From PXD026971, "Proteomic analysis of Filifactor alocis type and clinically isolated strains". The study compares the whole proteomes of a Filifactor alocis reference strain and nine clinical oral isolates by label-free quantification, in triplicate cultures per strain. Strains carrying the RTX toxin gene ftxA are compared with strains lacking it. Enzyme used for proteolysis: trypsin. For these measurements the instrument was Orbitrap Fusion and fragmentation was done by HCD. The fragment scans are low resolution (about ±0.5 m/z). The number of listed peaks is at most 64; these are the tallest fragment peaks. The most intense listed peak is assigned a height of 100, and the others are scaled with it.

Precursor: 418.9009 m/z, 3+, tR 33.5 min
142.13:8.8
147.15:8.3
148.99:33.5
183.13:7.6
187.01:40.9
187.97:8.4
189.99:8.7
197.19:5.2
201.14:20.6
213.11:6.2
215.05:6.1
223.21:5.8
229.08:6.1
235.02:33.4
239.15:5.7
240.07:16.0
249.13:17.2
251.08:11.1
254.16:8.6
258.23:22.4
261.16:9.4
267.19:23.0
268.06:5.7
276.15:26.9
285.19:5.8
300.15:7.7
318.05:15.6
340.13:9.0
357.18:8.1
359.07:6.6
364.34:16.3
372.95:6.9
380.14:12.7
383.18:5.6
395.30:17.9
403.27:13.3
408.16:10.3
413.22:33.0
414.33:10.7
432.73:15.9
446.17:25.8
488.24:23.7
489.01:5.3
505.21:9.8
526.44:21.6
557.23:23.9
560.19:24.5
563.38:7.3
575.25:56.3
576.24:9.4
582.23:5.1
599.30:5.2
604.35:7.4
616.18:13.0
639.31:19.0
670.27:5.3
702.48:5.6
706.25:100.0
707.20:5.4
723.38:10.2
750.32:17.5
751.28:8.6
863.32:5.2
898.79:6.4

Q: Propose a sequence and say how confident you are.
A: KEVMQLLHEK (firm, 99%)

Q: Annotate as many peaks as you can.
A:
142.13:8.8 ?
147.15:8.3 y1
148.99:33.5 ?
183.13:7.6 ?
187.01:40.9 ?
187.97:8.4 ?
189.99:8.7 ?
197.19:5.2 ?
201.14:20.6 ?
213.11:6.2 ?
215.05:6.1 ?
223.21:5.8 ?
229.08:6.1 ?
235.02:33.4 ?
239.15:5.7 ?
240.07:16.0 b2-H2O
249.13:17.2 ?
251.08:11.1 ?
254.16:8.6 ?
258.23:22.4 b2
261.16:9.4 ?
267.19:23.0 ?
268.06:5.7 ?
276.15:26.9 y2
285.19:5.8 ?
300.15:7.7 ?
318.05:15.6 ?
340.13:9.0 b3-NH3
357.18:8.1 b3
359.07:6.6 ?
364.34:16.3 ?
372.95:6.9 ?
380.14:12.7 ?
383.18:5.6 ?
395.30:17.9 ?
403.27:13.3 ?
408.16:10.3 ?
413.22:33.0 y3
414.33:10.7 y3 iso1
432.73:15.9 ?
446.17:25.8 ?
488.24:23.7 b4
489.01:5.3 ?
505.21:9.8 ?
526.44:21.6 y4
557.23:23.9 ?
560.19:24.5 ?
563.38:7.3 ?
575.25:56.3 ?
576.24:9.4 ?
582.23:5.1 ?
599.30:5.2 b5-NH3
604.35:7.4 ?
616.18:13.0 b5
639.31:19.0 y5
670.27:5.3 ?
702.48:5.6 ?
706.25:100.0 ?
707.20:5.4 ?
723.38:10.2 ?
750.32:17.5 ?
751.28:8.6 ?
863.32:5.2 ?
898.79:6.4 ?